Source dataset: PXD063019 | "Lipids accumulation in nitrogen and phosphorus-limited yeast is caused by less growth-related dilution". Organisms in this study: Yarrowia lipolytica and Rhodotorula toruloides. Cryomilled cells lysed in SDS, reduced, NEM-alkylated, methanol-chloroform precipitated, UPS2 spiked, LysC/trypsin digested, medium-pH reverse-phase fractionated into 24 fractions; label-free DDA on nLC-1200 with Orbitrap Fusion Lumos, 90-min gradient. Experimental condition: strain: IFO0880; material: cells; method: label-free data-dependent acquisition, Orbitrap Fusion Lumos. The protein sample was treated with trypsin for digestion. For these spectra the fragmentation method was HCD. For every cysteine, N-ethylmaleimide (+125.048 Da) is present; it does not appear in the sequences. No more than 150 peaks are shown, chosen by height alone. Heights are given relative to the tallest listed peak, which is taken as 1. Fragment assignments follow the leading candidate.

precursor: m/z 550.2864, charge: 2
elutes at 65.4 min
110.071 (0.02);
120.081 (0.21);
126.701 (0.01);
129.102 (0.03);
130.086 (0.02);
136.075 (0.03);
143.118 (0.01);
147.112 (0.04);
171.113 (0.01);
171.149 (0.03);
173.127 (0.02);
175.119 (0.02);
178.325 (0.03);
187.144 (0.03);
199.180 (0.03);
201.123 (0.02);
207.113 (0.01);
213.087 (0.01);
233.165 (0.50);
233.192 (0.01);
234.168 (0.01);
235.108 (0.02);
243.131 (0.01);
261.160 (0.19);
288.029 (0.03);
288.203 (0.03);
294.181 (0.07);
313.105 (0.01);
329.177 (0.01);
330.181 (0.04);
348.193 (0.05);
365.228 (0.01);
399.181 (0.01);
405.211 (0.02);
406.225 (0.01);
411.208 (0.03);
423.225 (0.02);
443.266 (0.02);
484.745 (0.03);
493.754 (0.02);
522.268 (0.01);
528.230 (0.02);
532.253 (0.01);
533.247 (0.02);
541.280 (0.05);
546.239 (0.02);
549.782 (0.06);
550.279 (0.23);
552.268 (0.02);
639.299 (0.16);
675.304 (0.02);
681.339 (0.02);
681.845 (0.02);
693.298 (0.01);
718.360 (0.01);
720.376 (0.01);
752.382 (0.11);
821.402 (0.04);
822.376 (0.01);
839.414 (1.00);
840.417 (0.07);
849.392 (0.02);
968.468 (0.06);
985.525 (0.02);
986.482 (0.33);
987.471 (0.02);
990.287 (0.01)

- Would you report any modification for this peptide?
  No.

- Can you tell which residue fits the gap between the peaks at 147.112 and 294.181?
  The two peaks differ by 147.069; this matches phenylalanine (F), residue mass 147.068.

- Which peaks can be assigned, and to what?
  147.11 is y1 +K; 294.18 is y2 +F; 423.23 is y3 +E; 552.27 is y4 +E; 639.30 is y5 +S; 752.38 is y6 +L; 839.41 is y7 +S; 986.48 is y8 +F; 261.16 is b2 +IF; 348.19 is b3 +S; 129.10 is y1-H2O; 130.09 is y1-NH3; 405.21 is y3-H2O; 821.40 is y7-H2O; 411.21 is y7-H2O²⁺; 968.47 is y8-H2O; 484.75 is y8-H2O²⁺; 330.18 is b3-H2O; 443.27 is b4-H2O; 233.17 is a2; 541.28 is prec-H2O²⁺; 173.13 is int. SL-CO; 201.12 is int. SL; 207.11 is int. FS-CO; 235.11 is int. FS; 120.08 is F immonium; 234.17 is a2 13C; 840.42 is y7 13C

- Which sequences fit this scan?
  IFSLSEEFK
Est. probability: 99%
Alternative assignments: none

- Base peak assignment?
  Identity of m/z 839.414: y7 - the last 7 residues (SLSEEFK), charge 1+.